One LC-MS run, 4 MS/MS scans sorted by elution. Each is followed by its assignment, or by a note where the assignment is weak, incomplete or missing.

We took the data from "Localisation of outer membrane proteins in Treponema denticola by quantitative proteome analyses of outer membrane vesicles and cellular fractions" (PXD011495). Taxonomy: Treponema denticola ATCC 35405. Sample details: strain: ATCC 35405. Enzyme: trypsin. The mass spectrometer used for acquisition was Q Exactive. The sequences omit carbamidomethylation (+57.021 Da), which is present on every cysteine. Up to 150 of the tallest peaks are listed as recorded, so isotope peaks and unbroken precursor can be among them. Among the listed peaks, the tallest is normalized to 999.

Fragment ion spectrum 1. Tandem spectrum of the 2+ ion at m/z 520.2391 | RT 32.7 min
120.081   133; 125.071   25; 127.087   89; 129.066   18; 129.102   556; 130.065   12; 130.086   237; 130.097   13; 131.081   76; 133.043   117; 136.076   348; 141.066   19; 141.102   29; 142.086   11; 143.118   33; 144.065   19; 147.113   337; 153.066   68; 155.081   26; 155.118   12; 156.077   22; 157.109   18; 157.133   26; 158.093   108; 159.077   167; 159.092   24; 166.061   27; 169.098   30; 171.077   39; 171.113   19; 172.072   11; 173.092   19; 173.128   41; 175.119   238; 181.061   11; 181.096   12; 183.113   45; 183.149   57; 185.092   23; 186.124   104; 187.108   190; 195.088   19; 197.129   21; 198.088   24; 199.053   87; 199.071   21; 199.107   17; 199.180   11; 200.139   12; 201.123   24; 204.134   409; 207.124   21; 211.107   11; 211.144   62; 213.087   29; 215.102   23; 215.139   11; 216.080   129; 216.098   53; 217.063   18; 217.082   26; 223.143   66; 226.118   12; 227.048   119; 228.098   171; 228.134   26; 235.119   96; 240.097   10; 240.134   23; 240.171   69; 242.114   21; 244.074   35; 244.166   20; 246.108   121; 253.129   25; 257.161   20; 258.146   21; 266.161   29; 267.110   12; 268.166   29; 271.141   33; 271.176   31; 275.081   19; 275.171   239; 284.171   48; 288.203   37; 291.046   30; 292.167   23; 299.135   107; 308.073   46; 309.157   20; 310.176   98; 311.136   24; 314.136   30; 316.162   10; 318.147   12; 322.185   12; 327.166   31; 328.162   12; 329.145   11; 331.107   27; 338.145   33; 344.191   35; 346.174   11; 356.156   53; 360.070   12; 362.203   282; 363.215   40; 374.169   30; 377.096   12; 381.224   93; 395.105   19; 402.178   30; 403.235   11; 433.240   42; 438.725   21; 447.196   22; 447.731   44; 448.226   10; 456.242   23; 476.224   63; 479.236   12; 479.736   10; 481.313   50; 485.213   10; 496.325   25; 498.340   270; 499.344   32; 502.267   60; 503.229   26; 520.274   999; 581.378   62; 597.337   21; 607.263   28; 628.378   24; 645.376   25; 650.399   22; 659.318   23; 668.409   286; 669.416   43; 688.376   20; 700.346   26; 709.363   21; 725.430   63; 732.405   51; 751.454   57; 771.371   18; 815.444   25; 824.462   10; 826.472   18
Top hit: CM(+15.99)SM(+15.99)PLLR [0.90]
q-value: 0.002
Annotation: y6-CH4SO 668.41, y4 498.34, y1 175.12, a1 133.04, y1-NH3 158.09, y5-CH4SO 581.38, y6 732.41, y4-NH3 481.31, b2 308.07, y6-CH4SO+i 669.42, y2 288.20, b2-CH4SO 244.07, y4+i 499.34, y2-NH3 271.18, b3-CH4SO 331.11, y5 645.38, y7-CH4SO 815.44, b3 395.11, y1-H2O 157.11, b3-H2O 377.10

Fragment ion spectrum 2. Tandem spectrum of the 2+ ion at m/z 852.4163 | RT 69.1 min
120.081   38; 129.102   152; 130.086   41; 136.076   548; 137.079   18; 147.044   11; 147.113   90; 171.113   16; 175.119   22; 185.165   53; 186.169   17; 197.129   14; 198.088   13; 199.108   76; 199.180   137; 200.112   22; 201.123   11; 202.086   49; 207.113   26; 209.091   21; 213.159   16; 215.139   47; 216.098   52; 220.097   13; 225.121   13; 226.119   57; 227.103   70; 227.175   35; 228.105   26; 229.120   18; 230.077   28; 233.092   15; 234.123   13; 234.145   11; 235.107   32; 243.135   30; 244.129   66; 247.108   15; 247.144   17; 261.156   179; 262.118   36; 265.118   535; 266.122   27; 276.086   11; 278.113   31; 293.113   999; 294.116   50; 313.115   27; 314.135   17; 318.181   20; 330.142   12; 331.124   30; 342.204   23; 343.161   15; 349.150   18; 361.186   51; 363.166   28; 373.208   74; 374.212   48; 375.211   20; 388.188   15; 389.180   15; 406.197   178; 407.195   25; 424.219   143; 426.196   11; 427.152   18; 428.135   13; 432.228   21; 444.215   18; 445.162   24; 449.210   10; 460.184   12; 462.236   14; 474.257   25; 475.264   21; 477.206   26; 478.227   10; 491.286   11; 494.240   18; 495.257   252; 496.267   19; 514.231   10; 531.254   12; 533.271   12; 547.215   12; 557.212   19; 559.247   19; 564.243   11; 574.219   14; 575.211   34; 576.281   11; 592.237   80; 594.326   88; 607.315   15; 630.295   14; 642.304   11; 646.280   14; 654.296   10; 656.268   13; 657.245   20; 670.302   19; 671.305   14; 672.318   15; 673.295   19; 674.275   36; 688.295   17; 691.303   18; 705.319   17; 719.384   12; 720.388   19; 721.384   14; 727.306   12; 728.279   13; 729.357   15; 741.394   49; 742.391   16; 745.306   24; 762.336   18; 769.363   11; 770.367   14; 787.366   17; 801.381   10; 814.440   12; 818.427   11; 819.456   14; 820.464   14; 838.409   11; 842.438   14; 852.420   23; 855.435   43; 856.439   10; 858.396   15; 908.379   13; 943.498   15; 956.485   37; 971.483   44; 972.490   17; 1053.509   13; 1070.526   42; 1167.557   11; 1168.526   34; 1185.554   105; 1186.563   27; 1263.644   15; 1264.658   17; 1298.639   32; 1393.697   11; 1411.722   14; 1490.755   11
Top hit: YELIDNTNFVAYNK [0.99]
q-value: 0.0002
Annotation: b2 293.11, Imm-Y 136.08, a2 265.12, y4 495.26, y2 261.16, b3 406.20, y1-H2O 129.10, y3 424.22, internal LI-CO 199.18, y10 1185.55, y1 147.11, y5 594.33, y2-NH3 244.13, internal NT 216.10, internal NFV 361.19, b2+i 294.12, y6 741.39, internal EL-CO 215.14, y7 855.44, y9 1070.53, y1-NH3 130.09, Imm-F 120.08, y8 956.49, internal NF 262.12, internal LI 227.18, y10-NH3 1168.53, y11 1298.64, internal AY 235.11, internal YN 278.11, internal DNT 331.12, internal EL 243.14, internal DN 230.08, internal TNF 363.17, internal DNT-H2O 313.12, y10+i 1186.56, a2+i 266.12, internal AY-CO 207.11, internal NTNF 477.21, y3-NH3 407.20, internal LID 342.20, precursor^2 852.42, internal NFVA 432.23, internal FVA 318.18, internal ID 229.12, Imm-Y+i 137.08, internal AYN 349.15, internal FV 247.14, internal VA 171.11, y6+i 742.39, internal IDN 343.16, b3-H2O 388.19, internal TNFV 462.24, y12 1411.72, internal NF-CO 234.12, internal NT-H2O 198.09, y9-NH3 1053.51, internal EL-H2O 225.12, internal NTN 330.14, internal ID-CO 201.12, y7-NH3 838.41, y4-NH3 478.23, y7+i 856.44

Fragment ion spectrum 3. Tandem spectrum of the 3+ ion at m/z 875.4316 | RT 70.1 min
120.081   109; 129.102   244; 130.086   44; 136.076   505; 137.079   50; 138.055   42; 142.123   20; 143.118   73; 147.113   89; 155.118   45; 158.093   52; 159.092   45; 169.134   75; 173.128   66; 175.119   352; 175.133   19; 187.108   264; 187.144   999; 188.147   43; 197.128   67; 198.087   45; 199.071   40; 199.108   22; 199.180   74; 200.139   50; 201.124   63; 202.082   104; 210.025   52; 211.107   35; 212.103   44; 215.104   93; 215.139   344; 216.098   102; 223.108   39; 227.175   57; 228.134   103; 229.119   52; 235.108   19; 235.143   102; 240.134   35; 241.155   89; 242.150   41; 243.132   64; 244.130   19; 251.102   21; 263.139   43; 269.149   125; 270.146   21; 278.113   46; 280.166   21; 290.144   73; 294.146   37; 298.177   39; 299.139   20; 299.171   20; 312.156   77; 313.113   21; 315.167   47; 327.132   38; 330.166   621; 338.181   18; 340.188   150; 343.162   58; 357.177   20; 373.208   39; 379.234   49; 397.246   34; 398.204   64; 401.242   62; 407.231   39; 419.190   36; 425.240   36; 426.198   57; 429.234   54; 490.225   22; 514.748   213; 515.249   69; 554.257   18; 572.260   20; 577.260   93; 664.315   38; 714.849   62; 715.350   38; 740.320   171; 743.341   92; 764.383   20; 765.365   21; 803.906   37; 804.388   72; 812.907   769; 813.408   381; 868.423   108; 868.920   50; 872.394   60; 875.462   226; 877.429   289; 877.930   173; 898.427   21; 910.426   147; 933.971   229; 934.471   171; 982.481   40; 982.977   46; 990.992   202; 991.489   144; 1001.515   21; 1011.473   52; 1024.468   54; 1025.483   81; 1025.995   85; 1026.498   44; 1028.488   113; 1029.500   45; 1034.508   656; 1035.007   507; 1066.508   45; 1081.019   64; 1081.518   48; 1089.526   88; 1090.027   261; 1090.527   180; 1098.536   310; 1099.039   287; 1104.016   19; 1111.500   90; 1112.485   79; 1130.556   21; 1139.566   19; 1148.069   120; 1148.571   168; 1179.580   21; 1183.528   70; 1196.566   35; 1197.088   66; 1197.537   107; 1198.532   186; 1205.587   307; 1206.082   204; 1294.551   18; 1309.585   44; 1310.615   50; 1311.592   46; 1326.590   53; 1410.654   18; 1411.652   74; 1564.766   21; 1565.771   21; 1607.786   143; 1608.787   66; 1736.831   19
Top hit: TIDVQSNIEPVTLADREGSNFYR [0.90]
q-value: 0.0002
Annotation: a2 187.14, y14^2 812.91, y18^2 1034.51, b3 330.17, y18^2+i 1035.01, Imm-Y 136.08, y14^2+i 813.41, y1 175.12, b2 215.14, y19^2 1098.54, y21^2 1205.59, y15^2 877.43, y19^2+i 1099.04, internal DV-CO 187.11, y19-NH3^2 1090.03, y16^2 933.97, y8^2 514.75, y21^2+i 1206.08, y17^2 990.99, y19-NH3^2+i 1090.53, y15^2+i 877.93, y16^2+i 934.47, y20^2+i 1148.57, internal IEP 340.19, y17^2+i 991.49, y14-NH3 1607.79, y20^2 1148.07, y8 1028.49, Imm-F 120.08, y15-H2O^2 868.42, y10-NH3 1197.54, internal SN 202.08, internal VQ 228.13, internal QS 216.10, internal DV 215.10, y6 743.34, y19-H2O^2 1089.53, b3-H2O 312.16, y12-NH3 1411.65, y14-NH3^2 804.39, y8^2+i 515.25, b2-H2O 197.13, y14-NH3+i 1608.79, internal VT-CO 173.13, y3^2 243.13, internal VT 201.12, y12^2 714.85, a4 401.24, y7 872.39, internal DVQ 343.16, b4 429.23, internal ID 229.12, y1-NH3 158.09, y8-NH3 1011.47, y11-NH3 1310.62, Imm-Y+i 137.08, internal VQ-CO 200.14, y15-H2O^2+i 868.92, internal VQS 315.17, y8+i 1029.50, internal QS-H2O 198.09, a2+i 188.15, b9-H2O 982.48, internal PVT 298.18, y12^2+i 715.35, y14-H2O^2 803.91, internal PVT-H2O 280.17, b11-NH3 1179.58, y13^2 764.38, internal NIE 357.18, y9^2 572.26, y15-NH3 1736.83, y20-NH3^2 1139.57, y2 338.18

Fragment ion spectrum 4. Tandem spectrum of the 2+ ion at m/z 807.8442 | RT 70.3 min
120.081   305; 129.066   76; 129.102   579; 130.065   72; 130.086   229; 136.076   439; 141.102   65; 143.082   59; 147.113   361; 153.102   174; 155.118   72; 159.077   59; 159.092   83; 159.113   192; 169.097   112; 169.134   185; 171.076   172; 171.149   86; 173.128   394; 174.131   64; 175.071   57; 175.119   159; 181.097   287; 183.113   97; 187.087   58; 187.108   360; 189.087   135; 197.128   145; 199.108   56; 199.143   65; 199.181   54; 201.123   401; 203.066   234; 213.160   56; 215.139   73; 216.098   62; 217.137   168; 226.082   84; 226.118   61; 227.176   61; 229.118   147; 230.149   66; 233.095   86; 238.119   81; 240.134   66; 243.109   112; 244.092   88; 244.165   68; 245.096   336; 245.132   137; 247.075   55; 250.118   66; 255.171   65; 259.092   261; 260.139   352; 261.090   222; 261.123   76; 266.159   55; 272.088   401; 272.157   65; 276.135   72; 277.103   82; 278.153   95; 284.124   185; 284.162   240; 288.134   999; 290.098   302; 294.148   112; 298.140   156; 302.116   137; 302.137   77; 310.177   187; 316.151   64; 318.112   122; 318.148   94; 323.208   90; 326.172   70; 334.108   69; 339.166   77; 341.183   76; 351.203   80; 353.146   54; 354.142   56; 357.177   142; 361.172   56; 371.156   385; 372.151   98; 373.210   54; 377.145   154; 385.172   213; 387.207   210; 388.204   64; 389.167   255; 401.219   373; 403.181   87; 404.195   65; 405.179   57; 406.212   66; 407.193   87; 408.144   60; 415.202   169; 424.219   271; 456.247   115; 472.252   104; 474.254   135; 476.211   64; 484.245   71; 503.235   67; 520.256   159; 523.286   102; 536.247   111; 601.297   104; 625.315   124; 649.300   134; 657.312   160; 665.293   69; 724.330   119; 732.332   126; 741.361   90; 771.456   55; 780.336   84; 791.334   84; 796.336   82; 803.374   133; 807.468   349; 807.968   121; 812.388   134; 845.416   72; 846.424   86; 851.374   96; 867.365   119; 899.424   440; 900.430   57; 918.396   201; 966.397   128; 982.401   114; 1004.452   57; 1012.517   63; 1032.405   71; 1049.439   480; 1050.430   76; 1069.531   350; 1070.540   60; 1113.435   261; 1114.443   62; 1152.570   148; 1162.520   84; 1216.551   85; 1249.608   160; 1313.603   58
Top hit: VSDSIM(+15.99)DAMENQMK [0.75] or VSDSIMDAM(+15.99)ENQMK [0.25]
Too few site-determining ions to place the modification firmly.
Annotation, taking the likeliest candidate: y1-H2O 129.10, y9-CH4SO 1049.44, b4-H2O 371.16, y1 147.11, b2 187.11, y9 1113.44, b4 389.17, y1-NH3 130.09, a2 159.11, b3-H2O 284.12, y4 520.26, y5 649.30, b9 966.40, b2-H2O 169.10, y7 851.37, y2 278.15, y10-CH4SO 1162.52, y6 780.34, b3 302.14, y2-NH3 261.12, b5-H2O 484.25, y4-NH3 503.24, y3 406.21, y3-H2O 388.20, y9+i 1114.44, a4 361.17